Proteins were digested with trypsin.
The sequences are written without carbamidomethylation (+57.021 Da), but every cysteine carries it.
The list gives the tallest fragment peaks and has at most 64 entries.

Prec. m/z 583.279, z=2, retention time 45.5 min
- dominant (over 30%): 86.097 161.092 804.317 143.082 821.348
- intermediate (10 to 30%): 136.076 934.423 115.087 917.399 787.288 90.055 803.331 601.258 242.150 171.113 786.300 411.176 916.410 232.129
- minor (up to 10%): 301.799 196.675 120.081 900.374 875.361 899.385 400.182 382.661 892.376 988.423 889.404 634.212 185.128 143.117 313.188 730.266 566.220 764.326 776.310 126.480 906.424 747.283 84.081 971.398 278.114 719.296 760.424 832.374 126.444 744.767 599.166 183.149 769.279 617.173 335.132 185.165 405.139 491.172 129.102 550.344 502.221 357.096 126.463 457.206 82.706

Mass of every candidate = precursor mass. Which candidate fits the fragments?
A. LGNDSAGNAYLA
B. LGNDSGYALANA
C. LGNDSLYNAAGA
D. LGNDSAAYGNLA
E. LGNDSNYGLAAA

Answer: E, LGNDSNYGLAAA.

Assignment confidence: 99%
Annotated peaks: {"y1+": 90.055, "y2+": 161.092, "y3+": 232.129, "b2+": 171.113, "b4+": 400.182, "b6+": 601.258, "b7+": 764.326, "b8+": 821.348, "b9+": 934.423, "y2-H2O+": 143.082, "b8-H2O+": 803.331, "b8-NH3+": 804.317, "b9-H2O+": 916.410, "b9-NH3+": 917.399, "a2+": 143.117, "internal LA": 185.128, "internal GLA": 242.150, "internal NY": 278.114, "internal GLAA": 313.188, "internal NYG": 335.132, "imm(L/I)": 86.097, "imm(Y)": 136.076}